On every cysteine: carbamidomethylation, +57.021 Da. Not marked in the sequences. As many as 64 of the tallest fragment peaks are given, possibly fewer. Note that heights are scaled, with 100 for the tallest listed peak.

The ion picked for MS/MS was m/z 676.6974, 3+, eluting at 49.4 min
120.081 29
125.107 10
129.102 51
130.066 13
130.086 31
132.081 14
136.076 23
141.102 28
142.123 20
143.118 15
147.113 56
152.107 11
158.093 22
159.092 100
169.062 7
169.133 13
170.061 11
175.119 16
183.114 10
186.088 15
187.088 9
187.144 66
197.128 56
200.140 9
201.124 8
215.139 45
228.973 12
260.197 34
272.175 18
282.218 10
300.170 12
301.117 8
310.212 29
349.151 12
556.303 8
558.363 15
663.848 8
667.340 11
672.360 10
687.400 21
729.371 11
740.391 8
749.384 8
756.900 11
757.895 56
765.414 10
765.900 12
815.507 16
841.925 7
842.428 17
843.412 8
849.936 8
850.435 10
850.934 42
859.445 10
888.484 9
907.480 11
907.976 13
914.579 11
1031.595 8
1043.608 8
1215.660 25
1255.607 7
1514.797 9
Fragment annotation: 129.10 (y1-H2O), 130.09 (y1-NH3), 147.11 (y1), 158.09 (internal QG-CO), 159.09 (immonium W), 186.09 (internal QG), 187.14 (y3 2+), 197.13 (b2-H2O), 215.14 (b2), 260.20 (y2), 272.18 (internal LW-CO), 300.17 (internal LW), 301.12 (internal QGD), 310.21 (b3-H2O), 558.36 (y5), 663.85 (y12-NH3 2+), 672.36 (y12 2+), 687.40 (y6), 749.38 (y14-NH3 2+), 757.90 (y14 2+), 815.51 (y7), 841.93 (y15-H2O 2+), 842.43 (y15-NH3 2+), 850.93 (y15 2+), 907.48 (y16 2+), 907.98 (y16 2+ isotope), 914.58 (y8), 1043.61 (y9), 1215.66 (y11), 1514.80 (y14)
Ranking:
1) LTLWGNQGDEVKEGQIIK	almost certain
Mods: none; Chemical formula: C90H146N24O29; Theoretical neutral mass: 2027.0688 Da; Error: +0.8 ppm; Bond coverage: 13 of 17; Neutral mass: 2027.070 Da; Order taken from the database: L1-T2, G5-N6, G8-D9, G14-Q15

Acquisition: Experimental condition: organism: Metallosphaera javensis; material: whole cells; treatment: none (host monoculture). Proteolysis was carried out with trypsin. Instrument used: Orbitrap Exploris 480. Fragmentation used: HCD.